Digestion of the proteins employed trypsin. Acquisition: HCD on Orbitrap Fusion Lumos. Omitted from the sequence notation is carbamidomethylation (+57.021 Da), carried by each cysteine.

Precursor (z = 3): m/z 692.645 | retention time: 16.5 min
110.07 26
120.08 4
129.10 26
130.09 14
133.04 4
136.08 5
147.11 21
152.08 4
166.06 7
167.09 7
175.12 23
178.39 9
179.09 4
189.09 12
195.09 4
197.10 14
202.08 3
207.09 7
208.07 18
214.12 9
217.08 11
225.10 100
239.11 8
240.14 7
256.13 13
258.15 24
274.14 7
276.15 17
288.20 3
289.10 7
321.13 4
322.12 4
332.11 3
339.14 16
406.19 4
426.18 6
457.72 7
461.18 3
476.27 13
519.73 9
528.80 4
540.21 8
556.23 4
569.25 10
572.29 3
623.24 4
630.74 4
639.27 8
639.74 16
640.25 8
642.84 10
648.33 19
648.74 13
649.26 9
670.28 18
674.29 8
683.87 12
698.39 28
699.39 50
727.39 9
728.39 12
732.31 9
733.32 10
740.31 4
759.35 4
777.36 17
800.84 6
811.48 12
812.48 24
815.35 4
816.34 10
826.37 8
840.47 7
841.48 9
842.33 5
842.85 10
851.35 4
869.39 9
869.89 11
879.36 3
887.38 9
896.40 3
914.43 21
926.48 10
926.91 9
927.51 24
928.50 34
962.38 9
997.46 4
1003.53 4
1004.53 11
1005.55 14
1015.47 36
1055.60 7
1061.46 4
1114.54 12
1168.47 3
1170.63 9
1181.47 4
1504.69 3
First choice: SHNSFTCQVTHEGDTVEK [very strong]
Chemical formula: C85H130N26O33S | Share of listed intensity explained: 42% | Bonds covered: 13 of 17 | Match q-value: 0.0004 | Precursor neutral mass: 2074.913 Da | Order taken from the database: S1-H2, F5-T6, C7-Q8, G13-D14
Fragment annotation: 147.11 -> y1, 276.15 -> y2, 476.27 -> y4, 648.33 -> y6, 777.36 -> y7, 914.43 -> y8, 457.72 -> y8++, 1015.47 -> y9, 1114.54 -> y10, 869.39 -> y15++, 225.10 -> b2, 339.14 -> b3, 426.18 -> b4, 674.29 -> b6, 962.38 -> b8, 1061.46 -> b9, 800.84 -> b14++, 851.35 -> b15++, 129.10 -> y1-H2O, 130.09 -> y1-NH3, 258.15 -> y2-H2O, 759.35 -> y7-H2O, 896.40 -> y8-H2O, 997.46 -> y9-H2O, 207.09 -> b2-H2O, 321.13 -> b3-H2O, 322.12 -> b3-NH3, 842.85 -> b15-NH3++, 197.10 -> a2, 110.07 -> Imm-H, 120.08 -> Imm-F, 133.04 -> Imm-C(cam), 869.89 -> y15++ isotope